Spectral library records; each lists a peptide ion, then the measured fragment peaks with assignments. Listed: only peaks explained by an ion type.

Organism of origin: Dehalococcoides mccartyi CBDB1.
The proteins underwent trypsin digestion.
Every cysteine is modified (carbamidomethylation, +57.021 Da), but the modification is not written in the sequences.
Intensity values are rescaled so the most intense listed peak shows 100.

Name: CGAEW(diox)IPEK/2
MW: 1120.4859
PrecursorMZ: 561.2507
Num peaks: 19
130.086 6 y(1)-NH3
133.043 10 a(1)
147.113 10 y(1)
190.064 7 a(2)
218.060 33 b(2)
276.155 6 y(2)
289.097 33 b(3)
373.209 100 y(3)
418.140 10 b(4)
486.292 11 y(4)
552.246 27 prec-H2O^2+
636.210 13 b(5)
687.335 6 y(5)-NH3
721.297 7 a(6)
749.296 12 b(6)
815.397 7 y(6)-H2O
833.397 35 y(6)
904.443 40 y(7)
961.465 30 y(8)
Match probability: 0.90